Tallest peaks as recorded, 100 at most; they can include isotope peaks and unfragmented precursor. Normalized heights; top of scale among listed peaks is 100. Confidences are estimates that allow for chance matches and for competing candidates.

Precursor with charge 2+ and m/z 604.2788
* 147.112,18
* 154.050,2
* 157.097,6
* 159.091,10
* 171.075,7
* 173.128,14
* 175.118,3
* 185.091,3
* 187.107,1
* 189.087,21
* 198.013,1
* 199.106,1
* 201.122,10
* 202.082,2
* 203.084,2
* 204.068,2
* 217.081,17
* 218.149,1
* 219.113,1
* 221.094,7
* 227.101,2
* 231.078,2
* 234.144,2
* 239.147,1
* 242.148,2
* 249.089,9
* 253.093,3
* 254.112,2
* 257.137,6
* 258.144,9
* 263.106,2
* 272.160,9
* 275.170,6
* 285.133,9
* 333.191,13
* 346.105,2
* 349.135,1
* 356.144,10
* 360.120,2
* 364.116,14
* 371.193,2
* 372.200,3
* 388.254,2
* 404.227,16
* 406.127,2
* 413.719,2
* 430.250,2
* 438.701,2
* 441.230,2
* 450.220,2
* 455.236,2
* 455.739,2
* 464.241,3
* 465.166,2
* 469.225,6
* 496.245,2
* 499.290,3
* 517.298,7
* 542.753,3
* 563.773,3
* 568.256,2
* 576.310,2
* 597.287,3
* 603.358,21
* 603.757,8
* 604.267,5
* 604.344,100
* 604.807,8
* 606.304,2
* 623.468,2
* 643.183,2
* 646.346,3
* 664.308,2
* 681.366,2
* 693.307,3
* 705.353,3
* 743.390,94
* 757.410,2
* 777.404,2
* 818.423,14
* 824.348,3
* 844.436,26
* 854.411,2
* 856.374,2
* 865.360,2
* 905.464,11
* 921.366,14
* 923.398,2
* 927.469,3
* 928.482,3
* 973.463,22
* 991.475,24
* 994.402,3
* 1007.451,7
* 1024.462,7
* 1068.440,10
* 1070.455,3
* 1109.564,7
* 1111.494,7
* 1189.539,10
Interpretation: SEM(ox)TPEELQK (0.99)
Modified residues: oxidation on M3 | Elemental formula: C49H82N12O21S | Theoretical neutral mass: 1206.5438 Da | Intensity explained: 42% | Bond coverage: 8 of 9 | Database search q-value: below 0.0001 | From protein: Small nuclear ribonucleoprotein Sm D2 (SNRPD2, P62316) | Precursor neutral mass: 1206.543 Da
Assignments: y1 147.112, y2 275.170, y3 388.254, y4 517.298, y5 646.346, y6 743.390, y6^2+ 372.200, y7 844.436, y8 991.475, y8^2+ 496.245, b2 217.081, b3 364.116, b4 465.166, y2-NH3 258.144, y4-H2O 499.290, y7-H2O^2+ 413.719, y8-H2O 973.463, y8-CH4SO^2+ 464.241, b3-H2O 346.105, a2 189.087, internal-TP 199.106, internal-M(ox)T-CO 221.094, internal-PE 227.101, internal-M(ox)T-H2O 231.078, internal-LQ 242.148, internal-M(ox)T 249.089, internal-PEE 356.144, internal-ELQ 371.193, internal-PEELQ 597.287

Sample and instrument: The sample originates from Homo sapiens. Experimental condition: strain: HCT116; material: cells; treatment: doxorubicin and biotin; dose: doxorubicin 1 µM; biotin 50 µM; time: 24 h; medium: McCoy's 5A with dialyzed FBS; extract: streptavidin enrichment of biotinylated proteins. Enzymatic digestion was performed using trypsin. The instrument was Q Exactive. Fragment peaks have been charge-reduced to 1+ wherever their charge could be determined.